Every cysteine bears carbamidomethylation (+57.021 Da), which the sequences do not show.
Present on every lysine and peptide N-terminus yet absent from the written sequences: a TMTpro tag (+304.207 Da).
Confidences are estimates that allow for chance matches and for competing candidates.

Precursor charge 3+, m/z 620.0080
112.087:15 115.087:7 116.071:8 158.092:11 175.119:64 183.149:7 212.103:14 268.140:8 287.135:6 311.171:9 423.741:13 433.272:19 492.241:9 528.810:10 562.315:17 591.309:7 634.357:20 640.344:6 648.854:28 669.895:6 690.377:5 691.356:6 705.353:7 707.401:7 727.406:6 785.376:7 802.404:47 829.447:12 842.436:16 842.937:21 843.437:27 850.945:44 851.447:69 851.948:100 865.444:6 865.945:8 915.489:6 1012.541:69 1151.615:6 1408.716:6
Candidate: QEQRPLPNVSTER
Match confidence: 99%
Molecular formula: C72[13C]7H133N23[15N]2O26
Theoretical neutral mass: 1857.0029 Da
Precursor error: -0.4 ppm
Bond coverage: 11 of 12
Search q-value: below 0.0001
Observed mass: 1857.002 Da
Order not shown by the fragments: T11-E12
Assigned peaks: 112.087 -> immonium R-NH3, 158.092 -> y1-NH3, 175.119 -> y1, 212.103 -> int(PN), 287.135 -> y2-NH3, 311.171 -> int(PNV), 423.741 -> b4^2, 433.272 -> b1, 492.241 -> y4, 528.810 -> b6^2, 562.315 -> b2, 591.309 -> y5, 634.357 -> b8^2, 640.344 -> y11-NH3^2, 648.854 -> y11^2, 690.377 -> b3, 705.353 -> y6, 727.406 -> b10^2, 785.376 -> y7-NH3, 802.404 -> y7, 829.447 -> b4-NH3, 915.489 -> y8, 1012.541 -> y9, 1151.615 -> y10-NH3, 1408.716 -> y12-NH3

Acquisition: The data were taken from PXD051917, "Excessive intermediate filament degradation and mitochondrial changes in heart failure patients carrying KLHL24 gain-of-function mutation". Organism(s): Homo sapiens. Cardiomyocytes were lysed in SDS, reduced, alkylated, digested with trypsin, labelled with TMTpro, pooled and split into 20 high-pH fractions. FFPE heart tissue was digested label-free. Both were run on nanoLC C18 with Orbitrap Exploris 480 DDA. The protease used was trypsin. For these measurements the instrument was Orbitrap Exploris 480 and fragmentation was done by HCD.